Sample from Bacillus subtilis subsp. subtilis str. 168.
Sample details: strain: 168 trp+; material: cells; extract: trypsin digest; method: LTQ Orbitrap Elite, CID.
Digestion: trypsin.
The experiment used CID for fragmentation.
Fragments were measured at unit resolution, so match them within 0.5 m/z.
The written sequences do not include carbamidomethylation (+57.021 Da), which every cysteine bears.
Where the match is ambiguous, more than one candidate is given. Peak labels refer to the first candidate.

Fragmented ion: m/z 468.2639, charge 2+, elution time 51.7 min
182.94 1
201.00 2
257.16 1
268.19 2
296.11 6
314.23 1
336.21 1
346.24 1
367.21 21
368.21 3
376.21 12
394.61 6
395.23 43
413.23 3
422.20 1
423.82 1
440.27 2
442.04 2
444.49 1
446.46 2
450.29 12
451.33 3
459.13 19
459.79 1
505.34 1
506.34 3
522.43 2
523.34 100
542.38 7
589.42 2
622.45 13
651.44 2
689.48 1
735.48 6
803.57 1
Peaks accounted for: 376.21 [y3+ +TQK], 523.34 [y4+ +F], 622.45 [y5+ +V], 735.48 [y6+ +L], 201.00 [b2+ +EA], 413.23 [b4+ +LV], 506.34 [y4-NH3+], 296.11 [b3-H2O+], 395.23 [b4-H2O+], 542.38 [b5-H2O+], 459.13 [prec-H2O++]
Peptide call: EALVFTQK (very strong)
Molecular formula: C43H70N10O13
Monoisotopic mass: 934.5124 Da
Intensity explained: 75%
Bond coverage: 4 of 7
Protein match: DNA-binding transcriptional repressor ScoC (hpr, P11065)
Protein's organism: Bacillus subtilis
Order not shown by the fragments: E1-A2, T6-K8